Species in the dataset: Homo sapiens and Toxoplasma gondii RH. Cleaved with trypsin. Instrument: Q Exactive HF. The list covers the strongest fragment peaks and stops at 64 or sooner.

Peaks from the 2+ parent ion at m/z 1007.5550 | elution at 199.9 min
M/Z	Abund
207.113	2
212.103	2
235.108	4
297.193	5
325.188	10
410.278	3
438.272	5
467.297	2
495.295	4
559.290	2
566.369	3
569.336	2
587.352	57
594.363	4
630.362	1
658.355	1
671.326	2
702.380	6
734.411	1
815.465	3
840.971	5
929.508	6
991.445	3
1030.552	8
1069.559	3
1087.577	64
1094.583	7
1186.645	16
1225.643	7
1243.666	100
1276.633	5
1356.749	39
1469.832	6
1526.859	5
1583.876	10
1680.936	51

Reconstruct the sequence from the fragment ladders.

Precursor at m/z 1007.5550 and 2+, hence neutral mass 2013.095 Da.

y ladder, read from the C-terminal end, beginning with water plus a proton (19.018):
y ion 587.352: +568.334 = an unresolved gap
y ion 702.380: +115.028 = D
y ion 815.465: +113.085 = L/I
y ion 929.508: +114.043 = N
y ion 1030.552: +101.044 = T
y ion 1087.577: +57.025 = G
y ion 1186.645: +99.068 = V
y ion 1243.666: +57.021 = G
y ion 1356.749: +113.083 = L/I
y ion 1469.832: +113.083 = L/I
y ion 1526.859: +57.027 = G
y ion 1583.876: +57.017 = G
y ion 1680.936: +97.060 = P
Subtracting the last y ion from MH+: 333.17 = a gap (could be F + W, in either order)

b ladder from the N-terminus, baseline proton = 1.007:
b2 235.108: +234.101 = a gap (could be A + Y, or F + S, or H + P, in either order)
b ion 658.355: +423.247 = an unresolved gap

From b 235.108, y 1680.936 and the neutral mass: 99.07 = V

Putting the steps together: [gap 234.101]VPGGLLGVGTNLD[gap 568.334]. This is not a full sequence. L is written for L/I.

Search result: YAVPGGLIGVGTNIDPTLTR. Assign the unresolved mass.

234.101 Da is YA, whose residues add up to 234.100.
568.334 Da is PTLTR, whose residues add up to 568.333.
Whole peptide: calculated 2013.089 Da, measured 2013.095.

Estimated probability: 99%
Ions assigned:
207.11 → a2
212.10 → internal PGG
235.11 → b2
325.19 → internal AVPG
438.27 → internal PGGLI
495.30 → internal PGGLIG
569.34 → y5-H2O
587.35 → y5
630.36 → a7
658.36 → b7
702.38 → y6
815.47 → y7
840.97 → y17++
929.51 → y8
1030.55 → y9
1069.56 → y10-H2O
1087.58 → y10
1186.65 → y11
1243.67 → y12
1356.75 → y13
1469.83 → y14
1526.86 → y15
1583.88 → y16
1680.94 → y17